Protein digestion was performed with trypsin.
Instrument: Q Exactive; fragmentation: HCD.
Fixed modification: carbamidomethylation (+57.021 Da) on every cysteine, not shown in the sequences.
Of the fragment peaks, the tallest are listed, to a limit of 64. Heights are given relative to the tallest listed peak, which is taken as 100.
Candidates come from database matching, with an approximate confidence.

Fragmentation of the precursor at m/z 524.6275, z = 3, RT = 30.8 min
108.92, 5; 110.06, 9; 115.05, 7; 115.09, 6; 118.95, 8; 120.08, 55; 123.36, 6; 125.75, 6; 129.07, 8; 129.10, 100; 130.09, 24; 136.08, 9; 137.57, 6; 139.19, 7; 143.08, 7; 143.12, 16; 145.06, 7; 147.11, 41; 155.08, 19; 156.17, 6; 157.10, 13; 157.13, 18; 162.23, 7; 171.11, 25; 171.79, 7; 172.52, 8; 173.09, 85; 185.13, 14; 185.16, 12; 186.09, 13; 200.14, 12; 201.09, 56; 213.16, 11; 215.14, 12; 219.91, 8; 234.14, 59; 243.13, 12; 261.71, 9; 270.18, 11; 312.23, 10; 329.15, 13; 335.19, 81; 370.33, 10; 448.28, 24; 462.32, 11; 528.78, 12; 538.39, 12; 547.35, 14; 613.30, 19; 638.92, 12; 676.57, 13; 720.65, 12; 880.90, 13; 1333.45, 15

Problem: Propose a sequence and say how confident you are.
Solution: AEQVNALEAVVITSK [0.99]

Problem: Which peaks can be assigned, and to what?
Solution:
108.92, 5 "?"; 110.06, 9 "?"; 115.05, 7 "?"; 115.09, 6 "?"; 118.95, 8 "?"; 120.08, 55 "?"; 123.36, 6 "?"; 125.75, 6 "?"; 129.07, 8 "?"; 129.10, 100 "y1-H2O+"; 130.09, 24 "y1-NH3+"; 136.08, 9 "?"; 137.57, 6 "?"; 139.19, 7 "?"; 143.08, 7 "?"; 143.12, 16 "int. AV-CO"; 145.06, 7 "?"; 147.11, 41 "y1+"; 155.08, 19 "?"; 156.17, 6 "?"; 157.10, 13 "?"; 157.13, 18 "int. AL-CO"; 162.23, 7 "?"; 171.11, 25 "int. AV"; 171.79, 7 "?"; 172.52, 8 "?"; 173.09, 85 "a2+"; 185.13, 14 "int. AL"; 185.16, 12 "int. VI-CO"; 186.09, 13 "int. NA"; 200.14, 12 "?"; 201.09, 56 "b2+"; 213.16, 11 "int. VI"; 215.14, 12 "int. IT"; 219.91, 8 "?"; 234.14, 59 "y2+"; 243.13, 12 "int. LE"; 261.71, 9 "?"; 270.18, 11 "int. AVV"; 312.23, 10 "int. VVI"; 329.15, 13 "b3+"; 335.19, 81 "y3+"; 370.33, 10 "?"; 448.28, 24 "y4+"; 462.32, 11 "?"; 528.78, 12 "?"; 538.39, 12 "?"; 547.35, 14 "y5+"; 613.30, 19 "b6+"; 638.92, 12 "?"; 676.57, 13 "?"; 720.65, 12 "?"; 880.90, 13 "?"; 1333.45, 15 "?"

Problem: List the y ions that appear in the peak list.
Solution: y1, y2, y3, y4 and y5.

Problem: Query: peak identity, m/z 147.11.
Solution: m/z 147.11 is assigned as y1+, that is, the last residue (K), charge 1+.

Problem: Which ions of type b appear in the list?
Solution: b2, b3 and b6.